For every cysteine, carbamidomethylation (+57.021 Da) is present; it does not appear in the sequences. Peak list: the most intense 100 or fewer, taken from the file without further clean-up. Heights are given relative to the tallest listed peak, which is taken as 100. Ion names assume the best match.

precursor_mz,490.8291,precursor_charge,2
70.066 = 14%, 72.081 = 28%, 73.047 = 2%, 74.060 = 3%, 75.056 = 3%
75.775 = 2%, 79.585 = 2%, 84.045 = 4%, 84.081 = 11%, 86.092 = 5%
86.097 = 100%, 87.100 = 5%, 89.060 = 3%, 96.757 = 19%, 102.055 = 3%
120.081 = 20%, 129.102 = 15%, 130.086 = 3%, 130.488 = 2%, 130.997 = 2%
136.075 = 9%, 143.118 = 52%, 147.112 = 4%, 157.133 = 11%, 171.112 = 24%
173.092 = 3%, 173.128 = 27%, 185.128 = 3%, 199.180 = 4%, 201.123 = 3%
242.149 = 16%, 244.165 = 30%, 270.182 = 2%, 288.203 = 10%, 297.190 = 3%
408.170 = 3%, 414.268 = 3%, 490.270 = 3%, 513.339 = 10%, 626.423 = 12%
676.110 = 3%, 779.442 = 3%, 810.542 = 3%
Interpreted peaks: immonium L/I (86.097) | a2 (143.118) | y2 (244.165) | immonium V (72.081) | b2 (171.112) | b3 (242.149) | y1-H2O (129.102) | immonium P (70.066) | y6 (626.423) | immonium K-NH3 (84.081) | IA-CO internal (157.133) | y5 (513.339) | immonium L/I iso1 (87.100) | y1 (147.112) | y8 (810.542) | y4 (414.268) | IA internal (185.128) | y1-NH3 (130.086) | IVG internal (270.182)
Ranking:
1) GIALIVGLPK | 99%
PTMs: none; Elemental formula: C47H85N11O11; Matched intensity: 71%; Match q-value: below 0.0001; Precursor neutral mass: 979.644 Da; Residues whose order the peaks leave open: G1-I2, G7-L8

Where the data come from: Taxonomy: Trichoplax sp. H2. The sample: material: whole animals. Peptides were generated by digestion with trypsin. Run on Q Exactive, fragmented with HCD.